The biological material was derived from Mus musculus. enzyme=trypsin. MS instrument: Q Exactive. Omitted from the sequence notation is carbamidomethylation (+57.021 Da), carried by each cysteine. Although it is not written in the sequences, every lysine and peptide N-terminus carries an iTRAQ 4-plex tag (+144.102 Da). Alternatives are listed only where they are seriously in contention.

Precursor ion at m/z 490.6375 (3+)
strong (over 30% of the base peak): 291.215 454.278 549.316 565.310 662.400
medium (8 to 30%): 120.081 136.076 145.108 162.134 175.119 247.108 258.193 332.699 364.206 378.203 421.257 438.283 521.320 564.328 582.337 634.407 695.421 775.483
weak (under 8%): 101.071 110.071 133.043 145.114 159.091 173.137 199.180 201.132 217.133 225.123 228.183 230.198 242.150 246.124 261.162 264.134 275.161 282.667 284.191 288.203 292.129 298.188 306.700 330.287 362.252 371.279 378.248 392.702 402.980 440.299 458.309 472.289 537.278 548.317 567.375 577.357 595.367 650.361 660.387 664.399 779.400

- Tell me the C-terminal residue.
  Residue: lysine (K).

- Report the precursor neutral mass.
  1468.891 Da; that is (m/z − 1.00728) times 3.

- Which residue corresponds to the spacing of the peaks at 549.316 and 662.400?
  The spacing of 113.084 matches leucine or isoleucine (L/I), whose residue mass is 113.084.

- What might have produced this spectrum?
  {"LYQLLIQYK": 0.99}

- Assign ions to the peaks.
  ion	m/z
b3	549.316
b4	662.400
y1	291.215
y2	454.278
y3-NH3	565.310
cleaved tag	145.108
y4	695.421
y3	582.337
a3	521.320
y3-H2O	564.328
b5	775.483
Imm-Y	136.076
b2	421.257
a4	634.407
b1	258.193
Imm-Q	101.071
internal QL	242.150
a1	230.198
internal YQ-CO	264.134
internal YQ	292.129

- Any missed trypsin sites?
  Missed cleavages: none.